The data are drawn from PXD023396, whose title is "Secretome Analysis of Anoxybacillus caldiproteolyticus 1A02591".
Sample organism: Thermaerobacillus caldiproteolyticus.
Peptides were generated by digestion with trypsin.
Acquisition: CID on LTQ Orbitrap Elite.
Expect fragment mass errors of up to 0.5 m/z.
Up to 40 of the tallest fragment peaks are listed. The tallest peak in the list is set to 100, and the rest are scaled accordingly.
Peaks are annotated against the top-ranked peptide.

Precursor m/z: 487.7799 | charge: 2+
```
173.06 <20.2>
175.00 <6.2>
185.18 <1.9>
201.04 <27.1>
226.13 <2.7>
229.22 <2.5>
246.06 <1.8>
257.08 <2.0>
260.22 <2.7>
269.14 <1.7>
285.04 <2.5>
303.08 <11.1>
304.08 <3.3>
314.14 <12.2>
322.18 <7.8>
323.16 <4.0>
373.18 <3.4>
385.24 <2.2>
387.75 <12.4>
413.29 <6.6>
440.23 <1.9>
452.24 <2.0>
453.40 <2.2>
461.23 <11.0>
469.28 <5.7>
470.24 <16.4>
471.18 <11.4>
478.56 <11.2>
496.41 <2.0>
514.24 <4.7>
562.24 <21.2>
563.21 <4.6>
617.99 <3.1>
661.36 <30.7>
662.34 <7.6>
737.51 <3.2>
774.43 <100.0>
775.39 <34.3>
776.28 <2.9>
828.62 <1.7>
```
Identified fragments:
461.23	y5
562.24	y6
661.36	y7
774.43	y8
387.75	y8 2+
201.04	b2
314.14	b3
413.29	b4
514.24	b5
173.06	a2
385.24	a4
478.56	p-H2O 2+
563.21	y6 isotope
662.34	y7 isotope
775.39	y8 isotope
ID: TVIVTGAGEK - 99%
Elemental formula: C42H75N11O15; Error: +0.9 ppm; Matched intensity: 74%; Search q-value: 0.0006; Protein match: Enoyl-CoA hydratase/carnithine racemase (HNR31_002151, A0A7W0BYV6); Observed mass: 973.545 Da